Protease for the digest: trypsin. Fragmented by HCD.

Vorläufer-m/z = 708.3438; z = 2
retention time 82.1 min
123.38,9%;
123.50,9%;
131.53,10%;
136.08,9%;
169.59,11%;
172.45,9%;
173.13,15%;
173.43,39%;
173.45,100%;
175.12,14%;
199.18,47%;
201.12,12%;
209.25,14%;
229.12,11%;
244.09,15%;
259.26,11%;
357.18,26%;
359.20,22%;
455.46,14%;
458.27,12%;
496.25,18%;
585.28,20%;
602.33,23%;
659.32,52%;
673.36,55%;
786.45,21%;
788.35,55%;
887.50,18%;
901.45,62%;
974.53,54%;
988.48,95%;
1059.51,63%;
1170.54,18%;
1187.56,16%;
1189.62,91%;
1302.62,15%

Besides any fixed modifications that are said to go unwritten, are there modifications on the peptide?
Negative.

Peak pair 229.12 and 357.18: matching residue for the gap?
The step is 128.06; glutamine (Q) has residue mass 128.06 and matches it.

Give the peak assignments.
- 175.12: y1
- 496.25: y4
- 659.32: y5
- 788.35: y6
- 901.45: y7
- 988.48: y8
- 1059.51: y9
- 1187.56: y10
- 1302.62: y11
- 229.12: b2
- 357.18: b3
- 1170.54: b10
- 585.28: y10-H2O++
- 201.12: a2
- 244.09: internal DQ
- 136.08: immonium Y

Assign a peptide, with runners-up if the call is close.
IDQASLEYSYAR
Reliability: 0.99